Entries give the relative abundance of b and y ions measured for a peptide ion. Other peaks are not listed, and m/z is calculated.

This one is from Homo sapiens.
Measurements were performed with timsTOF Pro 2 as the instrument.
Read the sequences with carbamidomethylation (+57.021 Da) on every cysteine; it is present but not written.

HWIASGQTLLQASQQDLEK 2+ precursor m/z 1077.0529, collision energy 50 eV
324.146; 72 b2
437.230; 82 b3
504.266; 68 y4
508.267; 100 b4
632.325; 66 y5
760.384; 47 y6
847.416; 35 y7
881.426; 46 b8
918.453; 65 y8
994.510; 37 b9
1046.511; 75 y9
1159.595; 31 y10

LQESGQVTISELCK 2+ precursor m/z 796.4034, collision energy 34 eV
371.193; 100 b3
458.225; 47 b4
636.302; 61 y5
643.305; 90 b6
742.373; 52 b7
749.386; 14 y6
843.421; 71 b8
850.434; 73 y7
949.502; 60 y8
956.505; 49 b9
1043.537; 47 b10
1077.561; 34 y9
1134.582; 73 y10
1221.614; 40 y11
1350.657; 69 y12

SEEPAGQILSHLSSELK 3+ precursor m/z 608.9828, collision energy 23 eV
217.082; 51 b2
346.124; 69 b3
443.177; 56 b4
563.304; 29 y5
563.827; 62 y10 2+
691.886; 52 y13 2+
699.294; 60 b7
740.412; 100 y14 2+
804.933; 50 y15 2+
812.378; 53 b8
813.446; 43 y7

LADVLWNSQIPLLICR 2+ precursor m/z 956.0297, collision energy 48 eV
300.155; 24 b3
335.150; 28 y2
399.224; 28 b4
448.234; 17 y3
512.308; 31 b5
561.318; 8 y4
674.402; 6 y5
698.387; 16 b6
771.455; 100 y6
812.430; 16 b7
884.539; 17 y7
899.462; 6 b8
1012.597; 15 y8
1027.521; 10 b9
1099.629; 19 y9
1140.605; 6 b10
1213.672; 27 y10
1237.658; 7 b11
1350.742; 5 b12
1399.751; 29 y11
1512.836; 5 y12
1576.910; 6 b14

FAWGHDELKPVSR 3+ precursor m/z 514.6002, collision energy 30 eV
229.640; 27 y4 2+
262.151; 18 y2
361.219; 17 y3
458.272; 100 y4
462.214; 39 b4
540.793; 56 y9 2+
542.764; 24 b9 2+
569.304; 48 y10 2+
586.367; 30 y5
591.291; 24 b10 2+
662.344; 27 y11 2+
697.862; 24 y12 2+
699.451; 43 y6
714.299; 18 b6
828.494; 28 y7
843.342; 16 b7
943.521; 45 y8
956.426; 26 b8
1080.580; 5 y9
1084.521; 23 b9
1137.601; 20 y10

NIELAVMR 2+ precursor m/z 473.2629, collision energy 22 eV
228.134; 24 b2
306.159; 23 y2
357.177; 28 b3
405.228; 32 y3
470.261; 30 b4
476.265; 90 y4
541.298; 24 b5
589.349; 63 y5
718.392; 100 y6

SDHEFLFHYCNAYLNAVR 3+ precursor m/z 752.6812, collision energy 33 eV
274.187; 57 y2
340.125; 58 b3
345.224; 41 y3
403.730; 64 y7 2+
459.267; 54 y4
469.168; 50 b4
507.227; 66 b8 2+
572.352; 36 y5
588.759; 59 b9 2+
616.236; 70 b5
668.774; 33 b10 2+
690.828; 69 y11 2+
729.320; 26 b6
735.415; 40 y6
761.314; 100 b12 2+
764.362; 34 y12 2+
806.452; 43 y7
820.904; 54 y13 2+
842.846; 60 b13 2+
876.389; 59 b7
894.438; 73 y14 2+
920.495; 44 y8
958.959; 43 y15 2+
991.928; 39 b16 2+
1013.448; 24 b8
1027.489; 51 y16 2+
1080.526; 37 y9
1176.511; 18 b9
1243.589; 47 y10
1380.648; 11 y11

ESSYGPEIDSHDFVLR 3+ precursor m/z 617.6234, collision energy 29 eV
437.233; 56 y7 2+
467.177; 75 b4
494.746; 87 y8 2+
534.340; 63 y4
551.288; 61 y9 2+
615.809; 77 y10 2+
649.367; 63 y5
664.336; 100 y11 2+
692.846; 100 y12 2+
750.294; 93 b7
774.378; 90 y13 2+
786.426; 28 y6
817.894; 77 y14 2+
861.410; 72 y15 2+
873.458; 47 y7
988.485; 37 y8
1101.569; 29 y9
1230.611; 40 y10

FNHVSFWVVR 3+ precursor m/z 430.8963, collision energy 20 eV
274.187; 64 y2
353.705; 57 y5 2+
373.256; 71 y3
399.178; 78 b3
459.716; 79 b7 2+
559.335; 100 y4
585.278; 62 b5
732.346; 43 b6
793.436; 53 y6
918.426; 53 b7

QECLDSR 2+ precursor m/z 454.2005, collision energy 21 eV
258.108; 67 b2
262.151; 53 y2
377.178; 100 y3
490.262; 86 y4
650.293; 78 y5

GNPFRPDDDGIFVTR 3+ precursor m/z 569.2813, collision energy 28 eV
375.235; 57 y3
522.303; 93 y4
536.228; 62 b10 2+
572.294; 14 b5
635.388; 26 y5
645.826; 45 y11 2+
692.409; 43 y6
719.360; 40 y12 2+
767.886; 100 y13 2+
1071.449; 33 b10

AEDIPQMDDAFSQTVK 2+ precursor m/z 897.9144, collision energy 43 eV
316.114; 75 b3
347.229; 48 y3
429.198; 61 b4
526.251; 36 b5
562.320; 34 y5
709.388; 48 y6
780.425; 89 y7
785.350; 34 b7
895.452; 47 y8
1010.479; 100 y9
1141.519; 41 y10
1269.578; 6 y11
1366.631; 64 y12

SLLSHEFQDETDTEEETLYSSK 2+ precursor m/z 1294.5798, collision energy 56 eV
484.240; 30 y4
538.298; 100 b5
667.341; 24 b6
942.468; 81 b8
1503.660; 48 b13

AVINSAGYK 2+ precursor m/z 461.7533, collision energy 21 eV
284.197; 41 b3
485.272; 32 b5
525.267; 37 y5
556.309; 25 b6
639.310; 82 y6
752.394; 100 y7
851.462; 37 y8